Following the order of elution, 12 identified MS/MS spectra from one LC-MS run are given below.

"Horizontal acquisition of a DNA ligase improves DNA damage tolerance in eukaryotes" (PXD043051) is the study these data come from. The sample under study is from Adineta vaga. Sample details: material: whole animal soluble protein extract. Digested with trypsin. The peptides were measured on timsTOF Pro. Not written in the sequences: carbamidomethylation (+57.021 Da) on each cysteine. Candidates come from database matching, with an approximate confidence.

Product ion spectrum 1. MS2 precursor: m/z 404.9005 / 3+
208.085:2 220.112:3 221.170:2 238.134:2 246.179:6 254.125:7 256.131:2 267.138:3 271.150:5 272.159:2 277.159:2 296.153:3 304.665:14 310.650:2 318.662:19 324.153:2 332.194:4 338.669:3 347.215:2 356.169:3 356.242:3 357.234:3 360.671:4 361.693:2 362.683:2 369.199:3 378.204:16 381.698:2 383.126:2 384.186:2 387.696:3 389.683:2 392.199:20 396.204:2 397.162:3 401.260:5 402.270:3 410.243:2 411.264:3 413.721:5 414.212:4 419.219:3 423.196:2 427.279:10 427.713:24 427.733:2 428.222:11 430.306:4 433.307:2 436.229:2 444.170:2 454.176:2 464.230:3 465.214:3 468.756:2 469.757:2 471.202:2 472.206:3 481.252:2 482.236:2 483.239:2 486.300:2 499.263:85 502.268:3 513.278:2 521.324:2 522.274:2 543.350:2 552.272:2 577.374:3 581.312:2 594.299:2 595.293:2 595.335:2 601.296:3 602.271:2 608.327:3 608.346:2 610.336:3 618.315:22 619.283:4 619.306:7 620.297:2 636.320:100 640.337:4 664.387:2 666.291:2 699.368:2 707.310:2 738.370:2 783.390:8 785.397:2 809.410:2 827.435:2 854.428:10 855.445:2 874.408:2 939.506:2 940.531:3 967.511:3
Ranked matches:
- NRLDHFAIVK	99%
Precursor error: +1.8 ppm | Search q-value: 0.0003 | Measured neutral mass: 1211.680 Da | Stretches of unproven order: N1-R2, V9-K10
Fragment annotation: 246.18 [y2+] | 254.13 [b2-NH3+] | 271.15 [b2+] | 277.16 [y7+++] | 318.66 [b5++] | 332.19 [internal FAI] | 356.17 [internal HFA] | 356.24 [a3+] | 392.20 [b6++] | 427.71 [b7++] | 430.31 [y4+] | 471.20 [internal DHFA] | 481.25 [b4-H2O+] | 482.24 [b4-NH3+] | 499.26 [b4+] | 577.37 [y5+] | 608.33 [a5+] | 618.32 [b5-H2O+] | 619.31 [b5-NH3+] | 636.32 [b5+] | 783.39 [b6+] | 854.43 [b7+] | 967.51 [b8+]

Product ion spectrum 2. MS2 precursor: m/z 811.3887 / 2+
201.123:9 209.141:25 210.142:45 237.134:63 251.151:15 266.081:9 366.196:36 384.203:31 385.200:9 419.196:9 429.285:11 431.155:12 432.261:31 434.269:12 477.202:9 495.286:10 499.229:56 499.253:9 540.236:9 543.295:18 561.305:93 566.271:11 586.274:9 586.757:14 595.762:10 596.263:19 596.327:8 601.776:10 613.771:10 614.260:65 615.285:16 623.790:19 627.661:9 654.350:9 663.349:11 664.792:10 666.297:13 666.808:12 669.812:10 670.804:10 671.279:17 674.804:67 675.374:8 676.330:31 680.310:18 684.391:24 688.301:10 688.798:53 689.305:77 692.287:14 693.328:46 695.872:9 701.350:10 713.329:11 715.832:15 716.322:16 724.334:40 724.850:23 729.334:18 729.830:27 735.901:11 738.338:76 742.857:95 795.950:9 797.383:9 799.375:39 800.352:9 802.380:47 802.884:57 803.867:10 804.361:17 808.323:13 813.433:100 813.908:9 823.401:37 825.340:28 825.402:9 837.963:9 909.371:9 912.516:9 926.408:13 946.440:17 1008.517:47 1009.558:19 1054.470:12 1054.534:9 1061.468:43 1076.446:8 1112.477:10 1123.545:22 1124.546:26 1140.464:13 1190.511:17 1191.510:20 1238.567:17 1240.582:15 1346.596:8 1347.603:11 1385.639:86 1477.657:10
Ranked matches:
- HVFDDGKFDEWVK	99%
Precursor error: +3.4 ppm | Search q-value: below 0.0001 | Measured neutral mass: 1620.763 Da | Stretches of unproven order: none
Fragment annotation: 209.14 [a2+] | 237.13 [b2+] | 366.20 [b3-H2O+] | 384.20 [b3+] | 431.16 [internal DEW] | 432.26 [y3+] | 477.20 [internal VFDD] | 499.23 [b4+] | 543.30 [y4-H2O+] | 561.31 [y4+] | 586.76 [b10-H2O++] | 595.76 [b10++] | 614.26 [b5+] | 671.28 [b6+] | 676.33 [y5+] | 688.80 [b11++] | 689.31 [b11++ 13C] | 693.33 [y11++] | 729.33 [b12-H2O++] | 729.83 [b12-H2O++ 13C] | 738.34 [b12++] | 742.86 [y12++] | 799.38 [b7+] | 802.38 [precursor-H2O++] | 802.88 [precursor-H2O++ 13C] | 823.40 [y6+] | 946.44 [b8+] | 1008.52 [y8+] | 1061.47 [b9+] | 1123.55 [y9+] | 1124.55 [y9+ 13C] | 1190.51 [b10+] | 1191.51 [b10+ 13C] | 1238.57 [y10+] | 1385.64 [y11+]

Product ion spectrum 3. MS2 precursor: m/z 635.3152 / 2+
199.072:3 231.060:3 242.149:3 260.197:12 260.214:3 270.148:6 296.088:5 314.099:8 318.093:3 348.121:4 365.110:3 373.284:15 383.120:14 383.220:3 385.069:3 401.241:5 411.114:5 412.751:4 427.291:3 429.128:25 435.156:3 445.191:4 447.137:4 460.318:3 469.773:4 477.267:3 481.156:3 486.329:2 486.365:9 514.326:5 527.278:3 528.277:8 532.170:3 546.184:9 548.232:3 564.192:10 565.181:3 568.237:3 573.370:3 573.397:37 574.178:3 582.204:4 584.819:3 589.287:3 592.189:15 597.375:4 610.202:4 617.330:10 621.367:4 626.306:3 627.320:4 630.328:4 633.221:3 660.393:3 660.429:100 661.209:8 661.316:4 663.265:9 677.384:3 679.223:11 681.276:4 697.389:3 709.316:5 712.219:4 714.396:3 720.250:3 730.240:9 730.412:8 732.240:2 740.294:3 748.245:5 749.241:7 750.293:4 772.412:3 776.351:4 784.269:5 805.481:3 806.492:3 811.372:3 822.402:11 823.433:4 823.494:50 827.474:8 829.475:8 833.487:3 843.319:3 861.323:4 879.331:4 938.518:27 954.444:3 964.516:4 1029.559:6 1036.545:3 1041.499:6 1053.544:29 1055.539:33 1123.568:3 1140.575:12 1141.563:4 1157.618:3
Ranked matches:
- ESDDYSSIILK	99%
Precursor error: +1.8 ppm | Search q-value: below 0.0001 | Measured neutral mass: 1268.616 Da | Stretches of unproven order: L10-K11
Fragment annotation: 199.07 [b2-H2O+] | 231.06 [internal DD] | 260.20 [y2+] | 314.10 [b3-H2O+] | 318.09 [internal SDD] | 373.28 [y3+] | 401.24 [internal SSII] | 427.29 [internal SIIL] | 429.13 [b4-H2O+] | 447.14 [b4+] | 481.16 [internal SDDY] | 486.37 [y4+] | 527.28 [y9++] | 573.40 [y5+] | 582.20 [a5+] | 592.19 [b5-H2O+] | 610.20 [b5+] | 626.31 [precursor-H2O++] | 660.43 [y6+] | 679.22 [b6-H2O+] | 784.27 [b7+] | 805.48 [y7-H2O+] | 823.49 [y7+] | 879.33 [b8-H2O+] | 938.52 [y8+] | 1053.54 [y9+] | 1123.57 [y10-NH3+] | 1140.58 [y10+]

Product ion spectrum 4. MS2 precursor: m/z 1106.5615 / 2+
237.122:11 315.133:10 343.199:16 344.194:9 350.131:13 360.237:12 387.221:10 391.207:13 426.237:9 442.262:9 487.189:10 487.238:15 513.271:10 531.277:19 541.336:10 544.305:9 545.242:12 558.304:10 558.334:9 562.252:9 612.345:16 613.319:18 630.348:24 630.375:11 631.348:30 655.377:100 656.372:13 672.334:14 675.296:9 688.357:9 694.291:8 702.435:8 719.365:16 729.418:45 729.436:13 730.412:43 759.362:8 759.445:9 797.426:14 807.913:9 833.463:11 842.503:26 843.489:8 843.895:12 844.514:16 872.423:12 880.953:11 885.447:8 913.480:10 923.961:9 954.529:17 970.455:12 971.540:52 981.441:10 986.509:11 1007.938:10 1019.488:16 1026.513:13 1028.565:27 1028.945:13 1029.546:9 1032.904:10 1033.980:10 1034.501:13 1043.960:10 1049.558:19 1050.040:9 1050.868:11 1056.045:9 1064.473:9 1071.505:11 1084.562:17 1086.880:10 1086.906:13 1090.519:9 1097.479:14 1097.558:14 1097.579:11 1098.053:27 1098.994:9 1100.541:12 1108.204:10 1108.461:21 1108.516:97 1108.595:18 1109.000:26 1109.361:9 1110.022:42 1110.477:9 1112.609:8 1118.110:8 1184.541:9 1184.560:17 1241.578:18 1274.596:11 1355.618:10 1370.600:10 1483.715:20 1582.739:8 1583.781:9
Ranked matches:
- DKSTVVVIEGPQFSTYAENK	90%
Precursor error: +1.1 ppm | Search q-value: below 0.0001 | Protein match: Purine nucleoside phosphorylase (BJG266_LOCUS37336, A0A818LVY3) | Measured neutral mass: 2211.108 Da | Stretches of unproven order: D1-V5, P11-K20
Fragment annotation: 315.13 [internal AEN] | 387.22 [internal STVV] | 513.27 [b5-H2O+] | 531.28 [b5+] | 612.35 [b6-H2O+] | 613.32 [b6-NH3+] | 630.35 [b6+] | 729.42 [b7+] | 842.50 [b8+] | 954.53 [b9-NH3+] | 971.54 [b9+] | 1028.57 [b10+] | 1097.56 [precursor-H2O++] | 1098.05 [precursor-NH3++] | 1108.60 [b11-NH3+] | 1184.56 [y10+] | 1241.58 [y11+] | 1370.60 [y12+] | 1483.72 [y13+]

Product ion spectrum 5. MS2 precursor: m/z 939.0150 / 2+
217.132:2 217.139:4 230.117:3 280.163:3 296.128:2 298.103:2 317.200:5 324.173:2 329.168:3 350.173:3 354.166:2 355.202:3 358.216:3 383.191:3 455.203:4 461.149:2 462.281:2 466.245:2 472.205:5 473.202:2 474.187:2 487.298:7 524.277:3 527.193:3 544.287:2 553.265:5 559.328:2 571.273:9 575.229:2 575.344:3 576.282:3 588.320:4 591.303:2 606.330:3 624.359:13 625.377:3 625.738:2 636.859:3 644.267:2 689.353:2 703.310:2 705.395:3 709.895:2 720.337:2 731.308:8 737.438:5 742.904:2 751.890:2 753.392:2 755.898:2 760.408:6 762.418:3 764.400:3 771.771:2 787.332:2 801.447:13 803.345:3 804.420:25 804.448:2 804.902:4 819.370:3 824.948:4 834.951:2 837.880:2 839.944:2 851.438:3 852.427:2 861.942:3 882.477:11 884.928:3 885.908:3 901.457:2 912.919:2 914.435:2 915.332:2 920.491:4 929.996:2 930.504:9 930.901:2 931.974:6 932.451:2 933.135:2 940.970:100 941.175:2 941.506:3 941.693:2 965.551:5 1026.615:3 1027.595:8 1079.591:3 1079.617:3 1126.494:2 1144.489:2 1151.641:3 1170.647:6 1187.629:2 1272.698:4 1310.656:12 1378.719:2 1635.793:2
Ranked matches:
- IPFTFTGSPKPELSISR	99%
Precursor error: +3.2 ppm | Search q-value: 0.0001 | Measured neutral mass: 1876.015 Da | Stretches of unproven order: P2-F3, P9-K10, P11-E12, L13-S14, I15-R17
Fragment annotation: 358.22 [b3+] | 575.34 [y5+] | 588.32 [b5-H2O+] | 606.33 [b5+] | 689.35 [b6-H2O+] | 709.90 [y13++] | 742.90 [b14-H2O++] | 751.89 [b14++] | 760.41 [y14++] | 764.40 [b7+] | 801.45 [y7+] | 824.95 [y15-H2O++] | 851.44 [b8+] | 882.48 [y16++] | 930.00 [precursor-H2O++] | 930.50 [precursor-NH3++] | 1026.62 [y9+] | 1170.65 [y11+]

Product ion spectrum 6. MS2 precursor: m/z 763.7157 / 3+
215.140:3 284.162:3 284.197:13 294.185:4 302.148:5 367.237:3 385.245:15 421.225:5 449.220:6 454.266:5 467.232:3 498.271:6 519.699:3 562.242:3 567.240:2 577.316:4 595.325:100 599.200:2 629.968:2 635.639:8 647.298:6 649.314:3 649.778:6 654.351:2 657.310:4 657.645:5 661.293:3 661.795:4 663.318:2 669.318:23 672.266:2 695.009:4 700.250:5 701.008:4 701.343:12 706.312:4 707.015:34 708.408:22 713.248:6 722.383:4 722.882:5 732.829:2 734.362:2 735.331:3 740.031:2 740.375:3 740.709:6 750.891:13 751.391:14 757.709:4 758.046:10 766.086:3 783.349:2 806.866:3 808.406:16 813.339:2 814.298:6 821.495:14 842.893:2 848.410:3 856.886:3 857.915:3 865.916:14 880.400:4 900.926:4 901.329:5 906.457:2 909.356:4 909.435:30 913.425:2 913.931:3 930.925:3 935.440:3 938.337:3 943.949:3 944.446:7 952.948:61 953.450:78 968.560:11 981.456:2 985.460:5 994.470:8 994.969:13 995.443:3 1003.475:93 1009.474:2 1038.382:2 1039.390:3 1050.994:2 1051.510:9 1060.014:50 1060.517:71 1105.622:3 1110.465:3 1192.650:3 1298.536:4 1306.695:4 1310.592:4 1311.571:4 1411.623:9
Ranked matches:
- AVVTSSDDAHNSHFLLPGFFK	99%
Precursor error: +1.2 ppm | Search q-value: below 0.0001 | Measured neutral mass: 2288.125 Da | Stretches of unproven order: A1-V2, V3-A9, G18-F19, F20-K21
Fragment annotation: 294.19 [y2+] | 302.15 [internal PGF] | 449.22 [internal PGFF] | 498.27 [y4+] | 595.33 [y5+] | 661.29 [b13++] | 661.80 [b13++ 13C] | 707.02 [y19+++] | 708.41 [y6+] | 722.38 [y12++] | 722.88 [y12++ 13C] | 757.71 [precursor-H2O+++] | 758.05 [precursor-NH3+++] | 821.50 [y7+] | 968.56 [y8+] | 1051.51 [y19-NH3++] | 1060.01 [y19++] | 1060.52 [y19++ 13C] | 1105.62 [y9+] | 1192.65 [y10+] | 1306.70 [y11+]

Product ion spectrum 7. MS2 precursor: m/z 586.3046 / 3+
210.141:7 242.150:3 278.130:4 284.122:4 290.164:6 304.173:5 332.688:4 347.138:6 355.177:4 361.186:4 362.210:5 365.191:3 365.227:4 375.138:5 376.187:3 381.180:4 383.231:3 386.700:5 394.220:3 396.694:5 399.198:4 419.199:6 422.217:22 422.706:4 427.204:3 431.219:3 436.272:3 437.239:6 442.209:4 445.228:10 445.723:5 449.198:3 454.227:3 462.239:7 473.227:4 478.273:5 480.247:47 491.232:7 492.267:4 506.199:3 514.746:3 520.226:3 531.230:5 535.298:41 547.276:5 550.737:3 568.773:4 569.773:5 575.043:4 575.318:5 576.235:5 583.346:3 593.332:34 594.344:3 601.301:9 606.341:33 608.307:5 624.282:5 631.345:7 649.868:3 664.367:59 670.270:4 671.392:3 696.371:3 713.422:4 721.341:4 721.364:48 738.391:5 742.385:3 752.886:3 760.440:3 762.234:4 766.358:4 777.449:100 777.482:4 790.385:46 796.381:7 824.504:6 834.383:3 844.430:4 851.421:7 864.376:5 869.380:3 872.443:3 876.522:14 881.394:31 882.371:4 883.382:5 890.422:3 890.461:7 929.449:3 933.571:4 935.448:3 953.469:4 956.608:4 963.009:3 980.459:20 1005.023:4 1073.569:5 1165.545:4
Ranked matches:
- HVAGGLADCVLALGFEK	99%
Precursor error: -3.3 ppm | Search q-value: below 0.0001 | Measured neutral mass: 1755.892 Da | Stretches of unproven order: H1-G4, G14-K17
Fragment annotation: 242.15 [internal GLA] | 290.16 [b3-H2O+] | 332.69 [y6++] | 361.19 [b8++] | 365.19 [b4+] | 394.22 [a5+] | 422.22 [b5+] | 462.24 [y4-H2O+] | 480.25 [y4+] | 535.30 [b6+] | 547.28 [b11++] | 575.32 [y5-H2O+] | 593.33 [y5+] | 606.34 [b7+] | 664.37 [y6+] | 721.36 [b8+] | 777.45 [y7+] | 876.52 [y8+] | 881.39 [b9+] | 980.46 [b10+]

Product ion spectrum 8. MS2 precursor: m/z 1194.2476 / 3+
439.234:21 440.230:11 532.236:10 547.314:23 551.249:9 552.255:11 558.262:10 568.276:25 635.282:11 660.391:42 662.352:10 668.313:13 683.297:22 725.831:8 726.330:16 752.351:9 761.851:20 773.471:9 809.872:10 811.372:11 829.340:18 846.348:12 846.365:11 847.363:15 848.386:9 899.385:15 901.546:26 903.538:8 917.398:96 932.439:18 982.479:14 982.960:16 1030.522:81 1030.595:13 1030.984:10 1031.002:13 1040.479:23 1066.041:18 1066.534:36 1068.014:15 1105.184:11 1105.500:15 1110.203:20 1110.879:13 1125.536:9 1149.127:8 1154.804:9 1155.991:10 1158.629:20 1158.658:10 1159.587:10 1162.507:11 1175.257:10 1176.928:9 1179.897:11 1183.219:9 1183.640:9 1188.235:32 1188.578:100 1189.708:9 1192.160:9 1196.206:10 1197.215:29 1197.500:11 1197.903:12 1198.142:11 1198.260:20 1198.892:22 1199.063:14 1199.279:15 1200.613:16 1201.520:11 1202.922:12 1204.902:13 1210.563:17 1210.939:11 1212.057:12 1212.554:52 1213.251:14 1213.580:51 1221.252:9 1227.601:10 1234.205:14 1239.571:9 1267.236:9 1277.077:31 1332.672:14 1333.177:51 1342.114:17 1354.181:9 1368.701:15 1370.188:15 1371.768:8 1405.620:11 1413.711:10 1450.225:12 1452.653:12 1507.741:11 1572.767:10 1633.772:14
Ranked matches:
- GP[Oxidation]VNAEDFAPIHADAPPFTDMNVEQQILETGIK	85%
Precursor error: +0.5 ppm | Measured neutral mass: 3579.721 Da | Stretches of unproven order: G1-F8, P10-I11, H12-A13, P17-T19, D20-M21, E24-Q25, E29-K33
Fragment annotation: 547.31 [y5+] | 660.39 [y6+] | 668.31 [b13++] | 725.83 [b14++] | 752.35 [b15-H2O++] | 773.47 [y7+] | 809.87 [b16++] | 829.34 [b8-NH3+] | 846.37 [b8+] | 899.39 [b9-H2O+] | 901.55 [y8+] | 917.40 [b9+] | 982.48 [b19++] | 1030.52 [y18++] | 1030.98 [b20-H2O++] | 1066.04 [y19++] | 1066.53 [y19++ 13C] | 1105.50 [b21++] | 1158.63 [y10+] | 1162.51 [b22++] | 1188.24 [precursor-H2O+++] | 1188.58 [precursor-NH3+++] | 1212.06 [b23++] | 1227.60 [y22++] | 1332.67 [y24++] | 1371.77 [y12+] | 1452.65 [b27-NH3++]

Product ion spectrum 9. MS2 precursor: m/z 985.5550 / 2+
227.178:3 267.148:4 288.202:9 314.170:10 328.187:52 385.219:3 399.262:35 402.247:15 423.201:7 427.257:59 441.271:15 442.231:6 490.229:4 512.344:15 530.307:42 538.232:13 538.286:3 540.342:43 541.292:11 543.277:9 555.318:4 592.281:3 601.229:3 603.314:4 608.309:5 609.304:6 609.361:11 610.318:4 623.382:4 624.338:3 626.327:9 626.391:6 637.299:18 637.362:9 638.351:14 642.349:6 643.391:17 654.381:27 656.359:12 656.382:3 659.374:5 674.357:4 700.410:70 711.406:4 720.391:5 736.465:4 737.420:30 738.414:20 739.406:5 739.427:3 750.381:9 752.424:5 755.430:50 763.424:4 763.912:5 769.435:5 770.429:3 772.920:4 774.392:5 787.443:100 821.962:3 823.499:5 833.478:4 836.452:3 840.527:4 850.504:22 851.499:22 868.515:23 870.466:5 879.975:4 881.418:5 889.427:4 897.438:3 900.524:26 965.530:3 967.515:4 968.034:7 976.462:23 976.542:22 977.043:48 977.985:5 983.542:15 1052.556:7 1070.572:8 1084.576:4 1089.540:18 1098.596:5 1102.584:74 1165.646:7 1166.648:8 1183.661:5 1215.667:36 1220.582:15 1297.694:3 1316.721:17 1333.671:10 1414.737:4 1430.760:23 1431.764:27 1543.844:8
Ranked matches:
- IVDVLNTIDSLSGLQNIR	99%
Precursor error: +5.6 ppm | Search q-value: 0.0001 | Measured neutral mass: 1969.095 Da | Stretches of unproven order: I1-D3, I17-R18
Fragment annotation: 288.20 [y2+] | 314.17 [internal VDV] | 328.19 [b3+] | 385.22 [y3-NH3+] | 399.26 [a4+] | 402.25 [y3+] | 427.26 [b4+] | 442.23 [internal DVLN] | 512.34 [a5+] | 530.31 [y4+] | 540.34 [b5+] | 543.28 [y10-NH3++] | 626.39 [a6+] | 637.36 [b6-NH3+] | 643.39 [y5+] | 654.38 [b6+] | 700.41 [y6+] | 737.42 [b7-H2O+] | 738.41 [b7-NH3+] | 755.43 [b7+] | 763.42 [y14-H2O++] | 763.91 [y14-NH3++] | 769.44 [y7-H2O+] | 787.44 [y7+] | 821.96 [y15++] | 850.50 [b8-H2O+] | 851.50 [b8-NH3+] | 868.52 [b8+] | 870.47 [y16-H2O++] | 900.52 [y8+] | 965.53 [b9-H2O+] | 976.54 [precursor-H2O++] | 977.04 [precursor-NH3++] | 983.54 [b9+] | 1052.56 [b10-H2O+] | 1070.57 [b10+] | 1084.58 [y10-H2O+] | 1102.58 [y10+] | 1165.65 [b11-H2O+] | 1166.65 [b11-H2O+ 13C] | 1183.66 [b11+] | 1215.67 [y11+] | 1316.72 [y12+] | 1430.76 [y13+] | 1431.76 [y13+ 13C] | 1543.84 [y14+]

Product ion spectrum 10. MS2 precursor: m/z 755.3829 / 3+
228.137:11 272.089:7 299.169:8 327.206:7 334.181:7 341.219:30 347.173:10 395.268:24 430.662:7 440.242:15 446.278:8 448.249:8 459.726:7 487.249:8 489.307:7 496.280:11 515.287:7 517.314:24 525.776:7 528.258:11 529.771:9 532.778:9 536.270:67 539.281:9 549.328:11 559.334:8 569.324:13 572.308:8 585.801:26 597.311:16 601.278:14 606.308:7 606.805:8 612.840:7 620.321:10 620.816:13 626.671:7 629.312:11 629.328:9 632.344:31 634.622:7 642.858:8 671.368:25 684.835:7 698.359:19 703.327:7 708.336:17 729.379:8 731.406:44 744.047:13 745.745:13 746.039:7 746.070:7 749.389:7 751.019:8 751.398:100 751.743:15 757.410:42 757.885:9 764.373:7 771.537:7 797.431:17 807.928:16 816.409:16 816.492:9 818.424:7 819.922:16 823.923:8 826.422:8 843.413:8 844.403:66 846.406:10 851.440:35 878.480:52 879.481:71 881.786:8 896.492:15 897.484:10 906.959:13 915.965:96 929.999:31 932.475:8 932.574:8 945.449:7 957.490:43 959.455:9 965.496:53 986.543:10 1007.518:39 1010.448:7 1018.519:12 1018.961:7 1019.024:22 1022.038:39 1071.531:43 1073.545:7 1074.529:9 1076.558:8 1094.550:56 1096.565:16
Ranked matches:
- LDEDKSGVINVSEFVDAWLK	99%
Precursor error: -4.6 ppm | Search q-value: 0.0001 | Measured neutral mass: 2263.127 Da | Stretches of unproven order: L1-D2, E3-D4, S6-V8, W18-K20
Fragment annotation: 446.28 [y3+] | 517.31 [y4+] | 536.27 [b10++] | 585.80 [b11++] | 597.31 [y10++] | 601.28 [b5+] | 620.32 [b12-H2O++] | 620.82 [b12-NH3++] | 629.31 [b12++] | 632.34 [y5+] | 684.84 [b13-H2O++] | 731.41 [y6+] | 749.39 [precursor-H2O+++] | 751.40 [y13-H2O++] | 816.41 [a8+] | 823.92 [y15-NH3++] | 844.40 [b8+] | 878.48 [y7+] | 896.49 [y16++] | 957.49 [b9+] | 1007.52 [y8+] | 1018.52 [y18++] | 1019.02 [y18++ 13C] | 1071.53 [b10+] | 1076.56 [y9-H2O+] | 1094.55 [y9+]

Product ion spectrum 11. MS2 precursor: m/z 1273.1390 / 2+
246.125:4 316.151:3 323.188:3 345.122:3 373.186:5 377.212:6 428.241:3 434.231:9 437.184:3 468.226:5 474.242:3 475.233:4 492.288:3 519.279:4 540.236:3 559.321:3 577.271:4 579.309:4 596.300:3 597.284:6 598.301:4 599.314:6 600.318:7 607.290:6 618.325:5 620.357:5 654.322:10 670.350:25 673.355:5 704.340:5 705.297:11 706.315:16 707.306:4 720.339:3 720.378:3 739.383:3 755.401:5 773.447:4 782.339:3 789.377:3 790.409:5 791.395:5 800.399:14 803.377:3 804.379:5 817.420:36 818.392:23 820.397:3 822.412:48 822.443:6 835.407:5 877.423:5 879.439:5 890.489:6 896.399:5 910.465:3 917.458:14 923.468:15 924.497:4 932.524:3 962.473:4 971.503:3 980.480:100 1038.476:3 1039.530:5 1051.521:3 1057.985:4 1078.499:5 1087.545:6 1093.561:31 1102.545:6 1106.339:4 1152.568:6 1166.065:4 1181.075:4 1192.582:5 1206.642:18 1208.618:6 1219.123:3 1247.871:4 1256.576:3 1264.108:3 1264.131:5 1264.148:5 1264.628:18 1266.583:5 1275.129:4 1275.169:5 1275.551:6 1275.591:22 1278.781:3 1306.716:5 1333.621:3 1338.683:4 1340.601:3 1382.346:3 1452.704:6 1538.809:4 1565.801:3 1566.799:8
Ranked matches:
- GALMTCAIVCYVLLGTPAGYTSAR	99%
Precursor error: +3.8 ppm | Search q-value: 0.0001 | Measured neutral mass: 2544.263 Da | Stretches of unproven order: G1-L3, C6-A7, C10-V12, P17-A18, G19-Y20, T21-R24
Fragment annotation: 373.19 [b4+] | 434.23 [y4+] | 474.24 [b5+] | 654.32 [y6+] | 705.30 [b7+] | 818.39 [b8+] | 822.41 [y8+] | 917.46 [b9+] | 923.47 [y9+] | 962.47 [y10-H2O+] | 980.48 [y10+] | 1093.56 [y11+] | 1152.57 [y21++] | 1206.64 [y12+] | 1264.13 [precursor-H2O++] | 1264.63 [precursor-NH3++] | 1452.70 [b13+] | 1565.80 [b14+]

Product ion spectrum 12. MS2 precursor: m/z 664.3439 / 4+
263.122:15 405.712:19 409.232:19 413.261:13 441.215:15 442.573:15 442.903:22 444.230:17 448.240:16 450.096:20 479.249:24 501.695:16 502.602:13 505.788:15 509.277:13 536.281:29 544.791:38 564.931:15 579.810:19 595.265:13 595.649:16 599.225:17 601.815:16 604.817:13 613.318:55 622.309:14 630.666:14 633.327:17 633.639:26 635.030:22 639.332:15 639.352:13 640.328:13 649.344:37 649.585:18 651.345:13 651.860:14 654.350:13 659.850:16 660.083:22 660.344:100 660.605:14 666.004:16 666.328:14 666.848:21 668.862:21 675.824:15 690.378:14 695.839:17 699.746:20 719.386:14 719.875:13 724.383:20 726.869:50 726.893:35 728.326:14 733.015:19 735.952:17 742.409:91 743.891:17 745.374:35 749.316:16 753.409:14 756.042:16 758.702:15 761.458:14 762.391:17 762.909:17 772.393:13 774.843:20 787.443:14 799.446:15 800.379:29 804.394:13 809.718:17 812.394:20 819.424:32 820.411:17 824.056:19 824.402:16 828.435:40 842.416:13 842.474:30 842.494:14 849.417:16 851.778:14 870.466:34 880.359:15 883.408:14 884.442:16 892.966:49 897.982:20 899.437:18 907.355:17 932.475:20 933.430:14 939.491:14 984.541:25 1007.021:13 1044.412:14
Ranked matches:
- TLREELQFNAQVHETAIDEVRR	90%
Precursor error: -4.0 ppm | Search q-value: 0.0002 | Measured neutral mass: 2653.346 Da | Stretches of unproven order: L2-L6, Q11-V12, E14-A16, I17-R22
Fragment annotation: 413.26 [y3-NH3+] | 509.28 [b8++] | 536.28 [y9-NH3++] | 544.79 [y9++] | 595.65 [y15+++] | 601.82 [b10++] | 613.32 [y10++] | 654.35 [y11-NH3++] | 659.85 [precursor-H2O++++] | 660.08 [precursor-NH3++++] | 726.89 [y12++] | 742.41 [b6+] | 753.41 [y13-H2O++] | 762.39 [y13++] | 787.44 [y6+] | 819.42 [y14++] | 842.47 [a7+] | 851.78 [y21+++] | 870.47 [b7+] | 884.44 [y15-NH3++] | 892.97 [y15++]